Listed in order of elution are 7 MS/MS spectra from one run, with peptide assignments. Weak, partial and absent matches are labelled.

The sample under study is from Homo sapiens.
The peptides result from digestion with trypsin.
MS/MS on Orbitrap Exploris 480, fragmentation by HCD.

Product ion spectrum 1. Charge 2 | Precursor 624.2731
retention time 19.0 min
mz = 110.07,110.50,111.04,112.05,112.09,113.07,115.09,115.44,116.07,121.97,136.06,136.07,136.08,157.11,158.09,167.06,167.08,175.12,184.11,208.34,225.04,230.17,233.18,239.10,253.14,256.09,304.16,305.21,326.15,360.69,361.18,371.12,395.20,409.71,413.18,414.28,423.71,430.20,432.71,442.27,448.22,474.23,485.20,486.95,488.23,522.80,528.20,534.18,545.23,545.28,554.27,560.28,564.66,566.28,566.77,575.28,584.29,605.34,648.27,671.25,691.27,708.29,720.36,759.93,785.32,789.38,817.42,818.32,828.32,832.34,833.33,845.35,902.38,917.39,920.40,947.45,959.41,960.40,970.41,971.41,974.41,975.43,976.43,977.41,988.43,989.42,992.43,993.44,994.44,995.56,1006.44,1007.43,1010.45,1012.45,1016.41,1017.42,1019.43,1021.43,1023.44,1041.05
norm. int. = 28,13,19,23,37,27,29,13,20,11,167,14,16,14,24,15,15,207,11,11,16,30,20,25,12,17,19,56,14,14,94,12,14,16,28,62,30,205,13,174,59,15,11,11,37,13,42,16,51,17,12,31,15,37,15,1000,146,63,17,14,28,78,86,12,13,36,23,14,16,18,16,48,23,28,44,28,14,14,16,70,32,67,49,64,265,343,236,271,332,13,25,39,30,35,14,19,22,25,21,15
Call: [+304.2071]-HYDS[+79.9663]GER 99%
PTMs: a TMTpro tag on the N-terminus and phosphorylation on S4
Molecular formula: C43[13C]7H76N13[15N]2O20P
Calculated mass: 1246.5304 Da
Precursor mass error: +1.0 ppm
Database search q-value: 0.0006
Protein: ATPase PAAT (PAAT, Q9H8K7)
Annotation: 175.12: y1 +R, 304.16: y2 +E, 361.18: y3 +G, 442.27: b1 +[+304.2071]-H, 605.34: b2 +Y, 720.36: b3 +D, 157.11: y1-H2O, 158.09: y1-NH3, 430.20: y4-H3PO4, 545.23: y5-H3PO4, 708.29: y6-H3PO4, 789.38: b4-H3PO4, 395.20: b4-H3PO4++, 423.71: b5-H3PO4++, 488.23: b6-H3PO4++, 414.28: a1, 575.28: precursor-H3PO4++, 110.07: H immonium, 112.09: R-NH3 immonium, 136.08: Y immonium, 305.21: cleaved tag

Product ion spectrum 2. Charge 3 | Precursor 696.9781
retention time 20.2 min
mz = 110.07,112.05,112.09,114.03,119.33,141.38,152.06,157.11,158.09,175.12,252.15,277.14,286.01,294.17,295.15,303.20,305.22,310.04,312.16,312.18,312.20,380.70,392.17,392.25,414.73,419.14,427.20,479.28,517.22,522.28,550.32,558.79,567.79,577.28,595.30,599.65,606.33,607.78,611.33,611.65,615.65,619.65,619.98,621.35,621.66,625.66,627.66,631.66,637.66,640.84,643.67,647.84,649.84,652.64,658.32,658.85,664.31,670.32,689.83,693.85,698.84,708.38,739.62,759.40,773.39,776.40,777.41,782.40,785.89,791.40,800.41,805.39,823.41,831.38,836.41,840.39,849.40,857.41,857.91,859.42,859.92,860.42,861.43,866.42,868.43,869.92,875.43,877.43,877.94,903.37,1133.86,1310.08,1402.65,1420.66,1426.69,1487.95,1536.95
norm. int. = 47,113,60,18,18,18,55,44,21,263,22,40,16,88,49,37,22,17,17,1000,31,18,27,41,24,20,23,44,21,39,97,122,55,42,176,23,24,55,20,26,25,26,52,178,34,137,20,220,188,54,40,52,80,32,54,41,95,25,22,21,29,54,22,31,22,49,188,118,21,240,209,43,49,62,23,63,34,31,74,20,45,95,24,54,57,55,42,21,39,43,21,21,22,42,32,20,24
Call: [+304.2071]-SSAASS[+79.9663]PAAGRS[+79.9663]PADHR 99%
PTMs: a TMTpro tag on the N-terminus, phosphorylation on S6 and phosphorylation on S12
Molecular formula: C72[13C]7H132N26[15N]2O34P2
Calculated mass: 2087.9112 Da
Precursor mass error: +0.6 ppm
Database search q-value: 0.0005
Protein: Transcription factor SOX-4 (SOX4, Q06945)
Annotation: 175.12: y1 +R, 312.18: y2 +H, 427.20: y3 +D, 595.30: y5 +PA, 607.78: y11++, 392.25: b1 +[+304.2071]-S, 479.28: b2 +S, 550.32: b3 +A, 621.35: b4 +A, 708.38: b5 +S, 664.31: b11++, 157.11: y1-H2O, 158.09: y1-NH3, 294.17: y2-H2O, 295.15: y2-NH3, 577.28: y5-H2O, 877.43: y8-H3PO4, 558.79: y11-H3PO4++, 777.41: b6-H3PO4, 840.39: b15-H3PO4++, 110.07: H immonium, 112.09: R-NH3 immonium, 305.22: cleaved tag

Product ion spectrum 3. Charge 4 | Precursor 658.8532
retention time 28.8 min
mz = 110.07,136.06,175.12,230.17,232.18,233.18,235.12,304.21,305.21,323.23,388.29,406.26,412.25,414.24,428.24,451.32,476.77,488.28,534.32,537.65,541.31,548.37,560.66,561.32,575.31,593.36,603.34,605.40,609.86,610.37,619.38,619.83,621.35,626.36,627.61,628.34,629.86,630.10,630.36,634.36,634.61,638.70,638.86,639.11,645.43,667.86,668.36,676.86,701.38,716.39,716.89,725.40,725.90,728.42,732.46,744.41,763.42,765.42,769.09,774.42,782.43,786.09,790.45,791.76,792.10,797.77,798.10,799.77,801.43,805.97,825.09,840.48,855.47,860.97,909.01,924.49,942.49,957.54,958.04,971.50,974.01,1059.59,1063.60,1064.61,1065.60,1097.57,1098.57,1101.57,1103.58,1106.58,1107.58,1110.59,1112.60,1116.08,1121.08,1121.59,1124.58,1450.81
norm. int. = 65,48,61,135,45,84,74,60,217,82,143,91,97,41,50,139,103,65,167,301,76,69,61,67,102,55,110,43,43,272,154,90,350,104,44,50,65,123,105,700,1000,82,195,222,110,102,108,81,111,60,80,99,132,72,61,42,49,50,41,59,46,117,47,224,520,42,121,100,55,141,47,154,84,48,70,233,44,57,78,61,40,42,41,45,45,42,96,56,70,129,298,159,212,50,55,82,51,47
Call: [+304.2071]-TQSPHS[+79.9663]PK[+304.2071]EESERK[+304.2071] 99%
PTMs: a TMTpro tag on the N-terminus, phosphorylation on S6, a TMTpro tag on K8 and a TMTpro tag on K14
Molecular formula: C91[13C]21H186N25[15N]6O38P
Calculated mass: 2631.3839 Da
Precursor mass error: -0.1 ppm
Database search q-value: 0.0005
Protein: Rho GTPase-activating protein 21 (ARHGAP21, Q5T5U3)
Annotation: 451.32: y1 +K[+304.2071], 304.21: y2++ +R, 412.25: y4++ +SE, 476.77: y5++ +E, 805.97: y8++ +PK[+304.2071]E, 537.65: y8+++, 406.26: b1 +[+304.2071]-T, 534.32: b2 +Q, 621.35: b3 +S, 855.47: b5 +PH, 428.24: b5++, 840.48: y9-H3PO4++, 909.01: y10-H3PO4++, 957.54: y11-H3PO4++, 603.34: b3-H2O, 701.38: b4-NH3, 924.49: b6-H3PO4, 593.36: a3, 634.36: precursor-H3PO4++++, 110.07: H immonium, 305.21: cleaved tag, 634.61: precursor-H3PO4++++ M+1, 958.04: y11-H3PO4++ M+1

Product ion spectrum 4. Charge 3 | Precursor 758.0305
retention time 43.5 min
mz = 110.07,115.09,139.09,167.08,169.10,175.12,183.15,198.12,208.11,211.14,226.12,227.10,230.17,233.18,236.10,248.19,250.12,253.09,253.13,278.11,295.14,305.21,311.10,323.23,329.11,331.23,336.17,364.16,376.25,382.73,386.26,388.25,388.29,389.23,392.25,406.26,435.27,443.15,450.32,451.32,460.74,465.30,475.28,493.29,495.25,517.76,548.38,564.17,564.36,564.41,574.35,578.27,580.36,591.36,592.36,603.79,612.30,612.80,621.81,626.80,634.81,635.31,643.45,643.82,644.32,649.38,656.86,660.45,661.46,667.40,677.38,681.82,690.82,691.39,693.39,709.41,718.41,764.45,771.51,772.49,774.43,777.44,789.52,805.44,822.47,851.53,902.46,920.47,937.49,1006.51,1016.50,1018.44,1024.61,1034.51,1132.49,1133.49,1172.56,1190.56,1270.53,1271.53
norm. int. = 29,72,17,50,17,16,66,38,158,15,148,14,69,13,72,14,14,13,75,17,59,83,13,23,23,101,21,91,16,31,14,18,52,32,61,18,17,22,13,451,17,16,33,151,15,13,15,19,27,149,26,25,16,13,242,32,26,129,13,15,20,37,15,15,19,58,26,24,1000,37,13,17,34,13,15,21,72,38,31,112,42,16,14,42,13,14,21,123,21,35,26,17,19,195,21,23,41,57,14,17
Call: [+304.2071]-STVGS[+79.9663]SDNSS[+79.9663]PQPLK[+304.2071] 55%; or [+304.2071]-STVGSS[+79.9663]DNSS[+79.9663]PQPLK[+304.2071] 25%; or [+304.2071]-STVGS[+79.9663]SDNS[+79.9663]SPQPLK[+304.2071] 10%
The doubt is over which residue is modified.
Protein: Doublecortin domain-containing protein 2 (DCDC2, Q9UHG0)
Annotation, taking the likeliest candidate: 451.32: y1 +K[+304.2071], 564.41: y2 +L, 661.46: y3 +P, 331.23: y3++, 789.52: y4 +Q, 392.25: b1 +[+304.2071]-S, 493.29: b2 +T, 592.36: b3 +V, 649.38: b4 +G, 1018.44: b7 +S[+79.9663]SD, 1132.49: b8 +N, 643.45: y3-H2O, 771.51: y4-H2O, 772.49: y4-NH3, 435.27: y5-NH3++, 475.28: b2-H2O, 574.35: b3-H2O, 718.41: b5-H3PO4, 805.44: b6-H3PO4, 920.47: b7-H3PO4, 1034.51: b8-H3PO4, 465.30: a2, 564.36: a3, 183.15: internal PL-CO, 198.12: internal PQ-CO, 211.14: internal PL, 226.12: internal PQ, 305.21: cleaved tag, 1133.49: b8 M+1

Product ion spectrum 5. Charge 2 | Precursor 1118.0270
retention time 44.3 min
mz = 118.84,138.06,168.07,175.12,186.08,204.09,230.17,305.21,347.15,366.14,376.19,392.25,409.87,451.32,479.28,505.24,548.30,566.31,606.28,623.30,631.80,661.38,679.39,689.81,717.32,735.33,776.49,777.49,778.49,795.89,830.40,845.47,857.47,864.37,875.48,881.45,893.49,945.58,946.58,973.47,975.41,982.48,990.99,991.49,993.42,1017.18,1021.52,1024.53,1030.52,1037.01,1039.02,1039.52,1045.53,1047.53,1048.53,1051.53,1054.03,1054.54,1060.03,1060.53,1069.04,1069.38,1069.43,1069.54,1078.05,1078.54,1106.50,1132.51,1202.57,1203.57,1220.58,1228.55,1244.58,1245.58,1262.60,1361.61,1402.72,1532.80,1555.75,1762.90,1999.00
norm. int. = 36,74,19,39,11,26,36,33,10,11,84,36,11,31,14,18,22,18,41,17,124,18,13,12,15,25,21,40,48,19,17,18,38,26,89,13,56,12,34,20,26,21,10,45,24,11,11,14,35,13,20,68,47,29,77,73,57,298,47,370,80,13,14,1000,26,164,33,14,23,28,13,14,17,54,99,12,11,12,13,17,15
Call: [+304.2071]-SSS[+79.9663]LVDIREEETEGGSR 95%
PTMs: a TMTpro tag on the N-terminus and phosphorylation on S3
Molecular formula: C81[13C]7H149N24[15N]2O39P
Calculated mass: 2234.0388 Da
Precursor mass error: +0.3 ppm
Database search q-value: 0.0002
Protein: Alsin (ALS2, Q96Q42)
Annotation: 175.12: y1 +R, 376.19: y4 +GGS, 505.24: y5 +E, 606.28: y6 +T, 735.33: y7 +E, 864.37: y8 +E, 993.42: y9 +E, 1262.60: y11 +IR, 631.80: y11++, 392.25: b1 +[+304.2071]-S, 479.28: b2 +S, 973.47: b6, 717.32: y7-H2O, 975.41: y9-H2O, 1244.58: y11-H2O, 1245.58: y11-NH3, 623.30: y11-NH3++, 548.30: b3-H3PO4, 661.38: b4-H3PO4, 875.48: b6-H3PO4, 881.45: b13-H3PO4++, 1069.04: precursor-H3PO4++, 305.21: cleaved tag

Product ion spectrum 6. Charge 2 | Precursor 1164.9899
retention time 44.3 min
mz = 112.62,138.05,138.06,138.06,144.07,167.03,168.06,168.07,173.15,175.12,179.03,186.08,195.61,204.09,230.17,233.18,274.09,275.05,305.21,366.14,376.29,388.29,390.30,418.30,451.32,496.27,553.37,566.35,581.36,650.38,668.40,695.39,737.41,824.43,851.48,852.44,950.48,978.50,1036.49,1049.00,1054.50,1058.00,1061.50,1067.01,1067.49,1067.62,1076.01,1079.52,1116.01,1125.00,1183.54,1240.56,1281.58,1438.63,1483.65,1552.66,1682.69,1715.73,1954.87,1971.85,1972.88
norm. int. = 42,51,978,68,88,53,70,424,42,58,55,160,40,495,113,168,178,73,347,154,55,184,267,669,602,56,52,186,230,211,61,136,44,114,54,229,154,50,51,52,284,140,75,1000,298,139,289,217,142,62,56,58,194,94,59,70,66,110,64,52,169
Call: [+304.2071]-IYSS[+79.9663]DSDEGS[+79.9663]EEDK[+304.2071] 65%; or [+304.2071]-IYS[+79.9663]SDSDEGS[+79.9663]EEDK[+304.2071] 30%
The doubt is over which residue is modified.
Protein: RNA polymerase-associated protein LEO1 (LEO1, Q8WVC0)
Annotation, taking the likeliest candidate: 451.32: y1 +K[+304.2071], 566.35: y2 +D, 695.39: y3 +E, 824.43: y4 +E, 418.30: b1 +[+304.2071]-I, 581.36: b2 +Y, 668.40: b3 +S, 950.48: y6-H3PO4, 1079.52: y7-H3PO4, 1281.58: y9-H3PO4, 650.38: b3-H2O, 737.41: b4-H3PO4, 852.44: b5-H3PO4, 1054.50: b7-H3PO4, 1183.54: b8-H3PO4, 1240.56: b9-H3PO4, 390.30: a1, 553.37: a2, 1116.01: precursor-H3PO4++, 305.21: cleaved tag

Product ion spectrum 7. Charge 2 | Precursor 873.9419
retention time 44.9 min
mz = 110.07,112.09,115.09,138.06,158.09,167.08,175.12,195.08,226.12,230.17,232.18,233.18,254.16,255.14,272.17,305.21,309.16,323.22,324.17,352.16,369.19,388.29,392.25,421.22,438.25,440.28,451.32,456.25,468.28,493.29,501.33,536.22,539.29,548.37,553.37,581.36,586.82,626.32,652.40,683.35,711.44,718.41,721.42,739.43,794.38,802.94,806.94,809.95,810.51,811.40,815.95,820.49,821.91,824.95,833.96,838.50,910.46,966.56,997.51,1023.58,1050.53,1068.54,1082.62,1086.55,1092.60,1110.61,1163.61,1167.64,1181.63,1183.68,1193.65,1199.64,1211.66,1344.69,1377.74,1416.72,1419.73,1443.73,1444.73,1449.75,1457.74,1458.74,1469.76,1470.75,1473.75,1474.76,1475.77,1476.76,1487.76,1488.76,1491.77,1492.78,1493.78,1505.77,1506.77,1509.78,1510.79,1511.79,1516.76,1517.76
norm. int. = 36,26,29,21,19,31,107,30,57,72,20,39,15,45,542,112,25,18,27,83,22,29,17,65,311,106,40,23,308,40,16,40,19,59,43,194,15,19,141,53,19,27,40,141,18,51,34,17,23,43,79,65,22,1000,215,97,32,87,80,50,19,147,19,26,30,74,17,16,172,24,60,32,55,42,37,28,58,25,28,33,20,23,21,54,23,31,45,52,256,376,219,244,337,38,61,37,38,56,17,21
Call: [+304.2071]-YIASVQGSTPS[+79.9663]PR 99%
PTMs: a TMTpro tag on the N-terminus and phosphorylation on S11
Molecular formula: C67[13C]7H121N18[15N]2O26P
Calculated mass: 1745.8674 Da
Precursor mass error: +1.1 ppm
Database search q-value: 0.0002
Protein: E3 SUMO-protein ligase RanBP2 (RANBP2, P49792)
Annotation: 175.12: y1 +R, 272.17: y2 +P, 536.22: y4 +PS[+79.9663], 468.28: b1 +[+304.2071]-Y, 581.36: b2 +I, 652.40: b3 +A, 739.43: b4 +S, 838.50: b5 +V, 966.56: b6 +Q, 1023.58: b7 +G, 1110.61: b8 +S, 1211.66: b9 +T, 158.09: y1-NH3, 254.16: y2-H2O, 255.14: y2-NH3, 438.25: y4-H3PO4, 539.29: y5-H3PO4, 626.32: y6-H3PO4, 683.35: y7-H3PO4, 811.40: y8-H3PO4, 997.51: y10-H3PO4, 1068.54: y11-H3PO4, 1181.63: y12-H3PO4, 721.42: b4-H2O, 820.49: b5-H2O, 1092.60: b8-H2O, 1193.65: b9-H2O, 1377.74: b11-H3PO4, 440.28: a1, 553.37: a2, 711.44: a4, 810.51: a5, 1082.62: a8, 824.95: precursor-H3PO4++, 112.09: R-NH3 immonium, 305.21: cleaved tag